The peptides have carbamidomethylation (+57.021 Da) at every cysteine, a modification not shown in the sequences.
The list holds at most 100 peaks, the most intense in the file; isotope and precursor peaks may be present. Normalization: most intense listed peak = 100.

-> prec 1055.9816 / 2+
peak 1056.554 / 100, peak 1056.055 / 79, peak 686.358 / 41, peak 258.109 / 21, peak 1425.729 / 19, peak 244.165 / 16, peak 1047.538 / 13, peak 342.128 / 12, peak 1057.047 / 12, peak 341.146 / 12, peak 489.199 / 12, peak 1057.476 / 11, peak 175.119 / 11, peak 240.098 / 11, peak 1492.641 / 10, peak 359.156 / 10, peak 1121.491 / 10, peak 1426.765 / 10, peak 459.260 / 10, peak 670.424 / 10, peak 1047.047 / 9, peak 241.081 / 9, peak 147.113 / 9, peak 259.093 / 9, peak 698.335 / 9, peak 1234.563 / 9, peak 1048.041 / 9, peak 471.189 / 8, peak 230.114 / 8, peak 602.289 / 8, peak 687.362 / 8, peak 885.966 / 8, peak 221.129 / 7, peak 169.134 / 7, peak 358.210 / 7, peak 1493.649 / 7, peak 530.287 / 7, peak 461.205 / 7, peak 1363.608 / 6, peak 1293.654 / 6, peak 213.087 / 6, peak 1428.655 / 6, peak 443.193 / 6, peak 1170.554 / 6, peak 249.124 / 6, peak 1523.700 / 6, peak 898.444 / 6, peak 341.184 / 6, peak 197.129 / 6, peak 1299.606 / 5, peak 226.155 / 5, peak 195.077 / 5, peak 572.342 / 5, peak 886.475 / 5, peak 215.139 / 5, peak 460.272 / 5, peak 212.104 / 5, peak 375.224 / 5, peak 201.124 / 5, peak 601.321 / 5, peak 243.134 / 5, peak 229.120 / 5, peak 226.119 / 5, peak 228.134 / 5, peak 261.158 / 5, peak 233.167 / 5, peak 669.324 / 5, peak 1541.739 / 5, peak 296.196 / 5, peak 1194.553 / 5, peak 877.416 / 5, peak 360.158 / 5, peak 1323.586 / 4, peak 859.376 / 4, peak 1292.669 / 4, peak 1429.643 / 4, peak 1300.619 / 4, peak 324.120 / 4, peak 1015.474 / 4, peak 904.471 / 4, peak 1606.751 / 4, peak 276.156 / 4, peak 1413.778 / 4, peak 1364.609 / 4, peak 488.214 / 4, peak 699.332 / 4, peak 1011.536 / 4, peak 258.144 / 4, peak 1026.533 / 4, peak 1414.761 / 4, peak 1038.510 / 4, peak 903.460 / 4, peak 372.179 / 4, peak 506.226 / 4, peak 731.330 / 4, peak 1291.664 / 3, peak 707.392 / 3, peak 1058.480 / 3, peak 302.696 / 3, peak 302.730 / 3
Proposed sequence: QETFLEEIDEEM[Oxidation]AATNPK (very high, 99%)
Modified residues: oxidation on M12
Chemical formula: C89H139N21O36S
Calculated mass: 2109.9412 Da
Error: +3.5 ppm
Share of listed intensity explained: 32%
Protein's organism: Caenorhabditis elegans
Precursor neutral mass: 2109.949 Da
Residues the ladder does not order: Q1-E2, E6-I8, D9-E10
Matched peaks: [(147.113, "y1"), (226.155, "y2-H2O"), (230.114, "a2"), (240.098, "b2-H2O"), (241.081, "b2-NH3"), (244.165, "y2"), (258.109, "b2"), (341.146, "b3-H2O"), (341.184, "y3-NH3"), (342.128, "b3-NH3"), (358.210, "y3"), (359.156, "b3"), (360.158, "b3 isotope"), (372.179, "internal LEE"), (459.260, "y4"), (488.214, "b4-H2O"), (489.199, "b4-NH3"), (506.226, "b4"), (530.287, "y5"), (601.321, "y6"), (602.289, "b5-NH3"), (731.330, "b6-NH3"), (859.376, "b7-H2O"), (877.416, "y8"), (1057.476, "y10-CH4SO"), (1058.480, "y10-CH4SO isotope"), (1121.491, "y10"), (1234.563, "b10"), (1299.606, "y12-CH4SO"), (1300.619, "y12-CH4SO isotope"), (1363.608, "b11"), (1364.609, "b11 isotope"), (1428.655, "y13-CH4SO"), (1492.641, "y13"), (1493.649, "y13 isotope"), (1541.739, "y14-CH4SO")]

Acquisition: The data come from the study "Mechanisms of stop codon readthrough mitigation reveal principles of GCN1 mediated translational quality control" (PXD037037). Organisms in this study: Caenorhabditis elegans and Homo sapiens. The peptides come from proteins digested with trypsin. Note that the data were acquired on Q Exactive HF with HCD fragmentation.